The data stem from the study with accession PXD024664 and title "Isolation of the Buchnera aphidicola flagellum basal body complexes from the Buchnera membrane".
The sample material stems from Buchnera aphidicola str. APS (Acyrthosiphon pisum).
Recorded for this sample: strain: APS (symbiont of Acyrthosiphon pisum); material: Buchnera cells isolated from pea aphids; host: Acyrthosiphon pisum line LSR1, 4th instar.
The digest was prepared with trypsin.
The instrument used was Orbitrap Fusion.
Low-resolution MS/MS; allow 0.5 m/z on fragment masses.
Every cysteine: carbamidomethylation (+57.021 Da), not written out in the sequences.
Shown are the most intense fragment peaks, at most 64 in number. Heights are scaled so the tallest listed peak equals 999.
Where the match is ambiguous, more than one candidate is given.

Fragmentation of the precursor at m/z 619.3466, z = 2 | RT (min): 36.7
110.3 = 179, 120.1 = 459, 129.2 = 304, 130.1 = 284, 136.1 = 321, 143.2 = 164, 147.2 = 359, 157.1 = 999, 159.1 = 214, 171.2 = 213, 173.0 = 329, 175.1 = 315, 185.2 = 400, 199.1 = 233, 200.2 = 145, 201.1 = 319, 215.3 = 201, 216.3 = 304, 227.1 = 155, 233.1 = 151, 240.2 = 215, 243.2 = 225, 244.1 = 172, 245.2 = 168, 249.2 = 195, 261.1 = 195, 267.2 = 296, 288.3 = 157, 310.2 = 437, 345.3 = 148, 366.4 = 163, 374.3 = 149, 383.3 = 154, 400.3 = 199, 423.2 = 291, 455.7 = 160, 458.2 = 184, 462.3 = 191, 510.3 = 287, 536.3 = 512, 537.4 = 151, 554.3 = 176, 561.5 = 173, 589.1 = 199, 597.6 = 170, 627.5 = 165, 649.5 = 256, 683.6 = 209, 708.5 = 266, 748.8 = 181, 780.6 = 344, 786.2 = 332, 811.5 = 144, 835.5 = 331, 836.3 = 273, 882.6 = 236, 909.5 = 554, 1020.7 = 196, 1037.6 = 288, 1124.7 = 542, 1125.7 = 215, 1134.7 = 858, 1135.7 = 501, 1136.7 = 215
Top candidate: ISQEMILLYK
Match probability: 99%
Calculated mass: 1236.6788 Da | Precursor mass error: -0.1 ppm | Backbone bonds with an ion: 9 of 9 | Protein match: Membrane protein insertase YidC (yidC, P57131) | Protein positions: 396-405 | Precursor neutral mass: 1236.679 Da
Peak labels: y1-H2O = 129.2, Y immonium = 136.1, y1 = 147.2, b2 = 201.1, y2 = 310.2, y3 = 423.2, b4 = 458.2, y4 = 536.3, y4 isotope = 537.4, y5 = 649.5, y6 = 780.6, y7 = 909.5, y8 = 1037.6, y9 = 1124.7, y9 isotope = 1125.7